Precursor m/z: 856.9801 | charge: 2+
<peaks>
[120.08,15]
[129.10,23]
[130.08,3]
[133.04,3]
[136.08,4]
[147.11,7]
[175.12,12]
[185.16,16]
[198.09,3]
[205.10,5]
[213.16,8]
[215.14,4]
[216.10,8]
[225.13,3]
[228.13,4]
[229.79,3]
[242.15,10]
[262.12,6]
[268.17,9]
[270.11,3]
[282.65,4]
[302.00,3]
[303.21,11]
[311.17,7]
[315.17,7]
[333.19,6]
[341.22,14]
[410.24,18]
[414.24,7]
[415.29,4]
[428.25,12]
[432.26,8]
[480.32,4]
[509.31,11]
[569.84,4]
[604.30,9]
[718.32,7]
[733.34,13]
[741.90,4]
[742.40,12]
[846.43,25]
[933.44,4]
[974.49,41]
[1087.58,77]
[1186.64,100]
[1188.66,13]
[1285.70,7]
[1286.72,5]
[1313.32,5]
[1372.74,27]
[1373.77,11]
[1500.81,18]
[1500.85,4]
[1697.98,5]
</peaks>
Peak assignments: 175.12 is y1, 303.21 is y2, 432.26 is y3, 604.30 is y5, 733.34 is y6, 846.43 is y7, 974.49 is y8, 1087.58 is y9, 1186.64 is y10, 1285.70 is y11, 1372.74 is y12, 1500.81 is y13, 213.16 is b2, 341.22 is b3, 428.25 is b4, 741.90 is y13-H2O^2, 742.40 is y13-NH3^2, 410.24 is b4-H2O, 509.31 is b5-H2O, 185.16 is a2, 198.09 is internal QS-H2O, 216.10 is internal QS, 242.15 is internal LQ, 315.17 is internal QSV, 414.24 is internal QSVV
Top hit: VLQSVVIQIEGDEKR, probability 99%
Modifications: none
Chemical formula: C74H129N21O25
Precursor mass error: -0.7 ppm
Intensity explained: 73%
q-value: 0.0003
Source protein: Na(+)-translocating NADH-quinone reductase subunit A (nqrA, A0ABD0BWK9)
Precursor neutral mass: 1711.946 Da
Order not fixed by the main ion series: V1-L2, G11-D12

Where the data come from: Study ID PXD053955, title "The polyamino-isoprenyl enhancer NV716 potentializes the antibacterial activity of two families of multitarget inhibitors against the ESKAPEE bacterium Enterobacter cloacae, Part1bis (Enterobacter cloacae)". The sample was obtained from Enterobacter cloacae. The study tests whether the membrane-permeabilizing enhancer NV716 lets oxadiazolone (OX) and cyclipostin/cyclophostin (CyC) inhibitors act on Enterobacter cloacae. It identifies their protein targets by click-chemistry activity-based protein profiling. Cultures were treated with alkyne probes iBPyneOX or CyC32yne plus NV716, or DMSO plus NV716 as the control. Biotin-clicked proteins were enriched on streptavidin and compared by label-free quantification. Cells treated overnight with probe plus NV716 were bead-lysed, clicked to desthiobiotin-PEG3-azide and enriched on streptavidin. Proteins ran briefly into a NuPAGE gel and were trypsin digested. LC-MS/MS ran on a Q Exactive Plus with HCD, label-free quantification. The sample: strain: ATCC 23355; material: cell lysate; extract: streptavidin enrichment of click-labelled proteins. Protein digestion was performed with trypsin. Acquisition instrument: Q Exactive Plus. These are deconvoluted peaks, so an ion of higher charge, the precursor included, can appear at its 1+ m/z.